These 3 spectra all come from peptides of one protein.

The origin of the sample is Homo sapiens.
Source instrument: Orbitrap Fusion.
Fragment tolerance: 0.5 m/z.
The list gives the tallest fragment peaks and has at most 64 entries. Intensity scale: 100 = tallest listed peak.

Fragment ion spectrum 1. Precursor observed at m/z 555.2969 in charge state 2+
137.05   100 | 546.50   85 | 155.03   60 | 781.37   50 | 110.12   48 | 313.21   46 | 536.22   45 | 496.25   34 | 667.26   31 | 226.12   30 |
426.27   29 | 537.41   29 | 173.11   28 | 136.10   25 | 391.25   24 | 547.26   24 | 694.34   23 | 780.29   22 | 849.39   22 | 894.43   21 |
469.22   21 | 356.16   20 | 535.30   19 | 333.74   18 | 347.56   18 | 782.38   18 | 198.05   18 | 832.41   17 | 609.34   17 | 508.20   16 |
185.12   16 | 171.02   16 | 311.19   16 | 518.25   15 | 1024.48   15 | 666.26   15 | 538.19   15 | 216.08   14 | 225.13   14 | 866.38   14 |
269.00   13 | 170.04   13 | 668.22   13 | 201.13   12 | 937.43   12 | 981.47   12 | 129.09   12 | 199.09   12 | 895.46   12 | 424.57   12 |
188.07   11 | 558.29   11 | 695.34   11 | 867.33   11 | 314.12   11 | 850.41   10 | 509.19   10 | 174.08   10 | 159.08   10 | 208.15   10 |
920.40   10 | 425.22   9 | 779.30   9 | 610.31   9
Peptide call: QSLSHMLSAK[Label:13C(6)15N(2)]
Est. probability: 0.99
Ion assignments: y1-H2O 137.05, precursor-H2O²⁺ 546.50, y1 155.03, y7 781.37, H immonium 110.12, y3 313.21, b5-NH3 536.22, b6-NH3 667.26, y2 226.12, y4 426.27, y7²⁺ 391.25, y6 694.34, b7-NH3 780.29, y8 894.43, b5-H2O 535.30, y7 M+1 782.38, b2-H2O 198.05, b3-H2O 311.19, b6-H2O 666.26, b2 216.08, b8-H2O 866.38, b6-NH3 M+1 668.22, b9-H2O 937.43, y9 981.47, y8 M+1 895.46, a2 188.07, y6 M+1 695.34, y2-H2O 208.15, b7-H2O 779.30

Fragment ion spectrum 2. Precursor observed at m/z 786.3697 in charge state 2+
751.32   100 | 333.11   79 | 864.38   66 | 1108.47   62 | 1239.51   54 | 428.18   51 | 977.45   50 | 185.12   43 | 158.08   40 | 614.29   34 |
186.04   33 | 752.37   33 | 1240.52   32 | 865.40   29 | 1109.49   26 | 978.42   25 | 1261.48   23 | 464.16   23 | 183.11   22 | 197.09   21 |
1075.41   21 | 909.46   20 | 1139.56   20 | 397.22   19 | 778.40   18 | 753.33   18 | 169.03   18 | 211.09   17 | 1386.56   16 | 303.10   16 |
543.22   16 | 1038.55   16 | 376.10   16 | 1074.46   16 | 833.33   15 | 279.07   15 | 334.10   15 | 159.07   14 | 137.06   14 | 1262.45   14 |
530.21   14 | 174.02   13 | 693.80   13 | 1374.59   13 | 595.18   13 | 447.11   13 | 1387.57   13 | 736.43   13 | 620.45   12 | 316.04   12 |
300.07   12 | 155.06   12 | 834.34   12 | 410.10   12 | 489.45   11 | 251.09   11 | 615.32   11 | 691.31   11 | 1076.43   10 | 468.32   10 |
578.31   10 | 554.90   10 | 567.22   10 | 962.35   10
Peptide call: NAFMMLIHADQDR[Label:13C(6)15N(4)]
Est. probability: 0.99
Ion assignments: y6 751.32, b3 333.11, y7 864.38, y9 1108.47, y10 1239.51, y3 428.18, y8 977.45, y1 185.12, a2 158.08, y5 614.29, y6 M+1 752.37, y10 M+1 1240.52, y7 M+1 865.40, y9 M+1 1109.49, y8 M+1 978.42, b4 464.16, b2-NH3 169.03, y11 1386.56, y4 543.22, y6²⁺ 376.10, y11²⁺ 693.80, b5 595.18, b4-NH3 447.11, y10²⁺ 620.45, b3-NH3 316.04, y2 300.07, y8²⁺ 489.45, y5 M+1 615.32, b6-NH3 691.31, b5-NH3 578.31, y9²⁺ 554.90, a5 567.22

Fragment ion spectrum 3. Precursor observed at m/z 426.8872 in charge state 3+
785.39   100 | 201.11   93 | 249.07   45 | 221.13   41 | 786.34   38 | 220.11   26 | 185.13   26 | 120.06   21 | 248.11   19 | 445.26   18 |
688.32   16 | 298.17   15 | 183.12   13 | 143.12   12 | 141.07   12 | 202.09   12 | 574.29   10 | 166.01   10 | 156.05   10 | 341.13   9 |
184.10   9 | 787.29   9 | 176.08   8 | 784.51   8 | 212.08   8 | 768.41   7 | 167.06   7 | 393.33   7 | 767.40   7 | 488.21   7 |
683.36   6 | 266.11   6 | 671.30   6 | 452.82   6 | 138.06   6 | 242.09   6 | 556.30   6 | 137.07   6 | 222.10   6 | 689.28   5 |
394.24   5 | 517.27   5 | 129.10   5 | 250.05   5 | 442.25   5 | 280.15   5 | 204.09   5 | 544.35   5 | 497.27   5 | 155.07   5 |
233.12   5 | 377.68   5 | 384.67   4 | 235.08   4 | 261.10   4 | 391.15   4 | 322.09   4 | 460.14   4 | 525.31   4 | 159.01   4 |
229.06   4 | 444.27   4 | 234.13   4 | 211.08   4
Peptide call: DLQHPNEFIR[Label:13C(6)15N(4)]
Est. probability: 0.99
Ion assignments: y6 785.39, a2 201.11, y6 M+1 786.34, y1 185.13, F immonium 120.06, b4²⁺ 248.11, y3 445.26, y5 688.32, y2 298.17, y4 574.29, y6²⁺ 393.33, y6-H2O 767.40, y4-H2O 556.30, y5 M+1 689.28, y2-H2O 280.15, b2 229.06, b2-H2O 211.08

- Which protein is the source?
  Coatomer subunit beta (COPB1, P53618).

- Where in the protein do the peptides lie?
  DLQHPNEFIR (108-117), NAFMMLIHADQDR (192-204), QSLSHMLSAK (637-646).

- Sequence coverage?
  The peptides cover 33 of the 953 residues, i.e. 3%.